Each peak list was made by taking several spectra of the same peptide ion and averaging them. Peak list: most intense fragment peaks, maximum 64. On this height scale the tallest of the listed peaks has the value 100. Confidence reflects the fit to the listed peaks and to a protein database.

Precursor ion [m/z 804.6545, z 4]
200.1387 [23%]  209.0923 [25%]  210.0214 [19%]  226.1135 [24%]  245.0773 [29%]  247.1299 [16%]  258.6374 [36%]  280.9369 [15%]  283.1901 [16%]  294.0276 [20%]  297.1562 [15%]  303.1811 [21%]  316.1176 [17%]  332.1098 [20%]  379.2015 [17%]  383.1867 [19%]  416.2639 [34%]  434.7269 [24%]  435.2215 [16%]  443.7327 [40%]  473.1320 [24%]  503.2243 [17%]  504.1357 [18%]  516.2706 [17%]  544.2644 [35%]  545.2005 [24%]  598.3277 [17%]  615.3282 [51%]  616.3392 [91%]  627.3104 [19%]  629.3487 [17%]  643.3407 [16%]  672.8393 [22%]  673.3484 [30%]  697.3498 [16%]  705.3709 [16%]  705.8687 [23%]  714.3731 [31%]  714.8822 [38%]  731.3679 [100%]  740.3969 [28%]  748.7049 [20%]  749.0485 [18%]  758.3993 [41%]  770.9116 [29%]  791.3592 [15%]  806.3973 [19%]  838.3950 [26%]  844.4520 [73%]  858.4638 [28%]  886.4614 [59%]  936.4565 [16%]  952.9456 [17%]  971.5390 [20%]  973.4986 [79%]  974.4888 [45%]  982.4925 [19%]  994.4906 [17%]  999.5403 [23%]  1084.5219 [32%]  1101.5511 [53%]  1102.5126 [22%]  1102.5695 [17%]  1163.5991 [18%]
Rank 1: IRNC[Carbamidomethyl]LTQLNAKDITDDDKQELDEALQR [near certain]
Modified residues: carbamidomethylation on C4 | Formula: C132H223N41O50S | Calculated mass: 3214.5888 Da | Intensity explained: 71% | Bonds covered: 15 of 26 | Residues whose order the peaks leave open: I1-C4, L5-T6, N9-D12, T14-D16, E23-A24, Q26-R27
Fragment matches: 200.1387 -> internal-AK; 245.0773 -> internal-DE; 303.1811 -> y2; 316.1176 -> internal-DEA; 332.1098 -> internal-TDD; 416.2639 -> y3; 434.7269 -> b7-H2O^2; 435.2215 -> b7-NH3^2; 443.7327 -> b7^2; 503.2243 -> internal-C[Carbamidomethyl]LTQ; 516.2706 -> a4; 544.2644 -> b4; 598.3277 -> y5-H2O; 615.3282 -> y10^2; 616.3392 -> y5; 672.8393 -> y11^2; 673.3484 -> y11^2 13C; 705.3709 -> b12-H2O^2; 705.8687 -> b12-NH3^2; 714.3731 -> b12^2; 714.8822 -> b12^2 13C; 731.3679 -> y6; 740.3969 -> b6-H2O; 758.3993 -> b6; 770.9116 -> b13^2; 838.3950 -> y14^2; 844.4520 -> y7; 858.4638 -> a7; 886.4614 -> b7; 936.4565 -> b16^2; 971.5390 -> a8; 973.4986 -> y8; 974.4888 -> y8 13C; 999.5403 -> b8; 1084.5219 -> y9-NH3; 1101.5511 -> y9; 1102.5695 -> y9 13C

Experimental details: The sample was taken from Zea mays. The fragments were produced by CID.